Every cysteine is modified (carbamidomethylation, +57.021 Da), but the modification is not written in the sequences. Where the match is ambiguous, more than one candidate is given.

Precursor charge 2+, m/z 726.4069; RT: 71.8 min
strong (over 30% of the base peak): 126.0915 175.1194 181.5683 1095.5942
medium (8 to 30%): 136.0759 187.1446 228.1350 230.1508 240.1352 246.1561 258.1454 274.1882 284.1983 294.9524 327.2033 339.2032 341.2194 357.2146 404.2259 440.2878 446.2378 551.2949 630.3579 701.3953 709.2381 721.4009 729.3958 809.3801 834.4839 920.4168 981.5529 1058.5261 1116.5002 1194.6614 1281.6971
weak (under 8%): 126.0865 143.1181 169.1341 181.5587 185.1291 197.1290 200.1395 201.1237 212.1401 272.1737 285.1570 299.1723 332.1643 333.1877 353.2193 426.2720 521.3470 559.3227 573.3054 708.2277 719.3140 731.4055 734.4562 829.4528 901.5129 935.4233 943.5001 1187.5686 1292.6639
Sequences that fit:
  K[Acetyl]SVNFLK[Acetyl]FAASR - strong, 90%
Chemical formula: C67H106N18O18; Theoretical neutral mass: 1450.7932 Da; Source protein: Chitin synthase regulator SKT5 (SKT5, P34226); Measured neutral mass: 1450.799 Da
Fragment annotation:
ion	m/z
imm. K(ac)-NH3	126.0915
y9	1095.5942
y1	175.1194
y10	1194.6614
y8	981.5529
y6	721.4009
y7	834.4839
b2	258.1454
y5	551.2949
y11	1281.6971
b2-H2O	240.1352
b3-H2O	339.2032
b3	357.2146
a2	230.1508
y4	404.2259
a1	143.1181
y3	333.1877
b6	731.4055
b7	901.5129

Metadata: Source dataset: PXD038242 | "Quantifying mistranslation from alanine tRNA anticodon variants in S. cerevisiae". Sample organism: Saccharomyces cerevisiae. Sample conditions: material: cells; medium: medium lacking leucine and uracil. Protease for the digest: trypsin. Instrument: Orbitrap Eclipse (fragmentation by HCD).